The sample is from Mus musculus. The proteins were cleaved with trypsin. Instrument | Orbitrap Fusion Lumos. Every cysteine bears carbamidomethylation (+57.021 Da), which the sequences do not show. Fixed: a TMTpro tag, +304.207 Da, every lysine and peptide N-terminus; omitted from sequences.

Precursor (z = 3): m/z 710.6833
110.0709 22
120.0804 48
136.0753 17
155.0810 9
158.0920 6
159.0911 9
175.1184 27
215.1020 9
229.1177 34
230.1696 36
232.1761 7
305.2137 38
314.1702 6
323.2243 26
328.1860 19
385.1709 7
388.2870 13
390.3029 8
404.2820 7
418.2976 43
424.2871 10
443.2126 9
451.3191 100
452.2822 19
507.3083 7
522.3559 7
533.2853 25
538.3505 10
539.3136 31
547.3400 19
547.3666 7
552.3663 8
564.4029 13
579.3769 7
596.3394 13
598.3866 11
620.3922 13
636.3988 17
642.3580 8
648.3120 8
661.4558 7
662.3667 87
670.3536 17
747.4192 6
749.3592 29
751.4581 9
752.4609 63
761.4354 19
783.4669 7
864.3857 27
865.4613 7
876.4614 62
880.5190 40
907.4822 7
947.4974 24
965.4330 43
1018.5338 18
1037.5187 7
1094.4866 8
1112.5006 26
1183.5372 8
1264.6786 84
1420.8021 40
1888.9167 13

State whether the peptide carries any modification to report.
Negative.

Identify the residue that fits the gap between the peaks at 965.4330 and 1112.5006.
The residue mass of phenylalanine (F) is 147.0684, which matches the gap of 147.0676.

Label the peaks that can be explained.
y1 +R 175.1184
y4 +CVV 533.2853
y5 +D 648.3120
y6 +T 749.3592
y7 +D 864.3857
y8 +T 965.4330
y9 +F 1112.5006
y10 +A 1183.5372
b1 +L 418.2976
b2 +E 547.3400
b3 +D 662.3667
b4 +V 761.4354
b5 +D 876.4614
b6 +A 947.4974
b7 +A 1018.5338
y1-NH3 158.0920
y9-H2O 1094.4866
a1 390.3029
Imm-F 120.0804
cleaved tag 305.2137

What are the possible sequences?
LEDVDAAFTDTDCVVR
Est. probability: 99%

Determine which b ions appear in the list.
b1, b2, b3, b4, b5, b6 and b7.

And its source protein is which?
Ubiquitin carboxyl-terminal hydrolase 19 (Usp19, Q3UJD6), residues 78 to 93.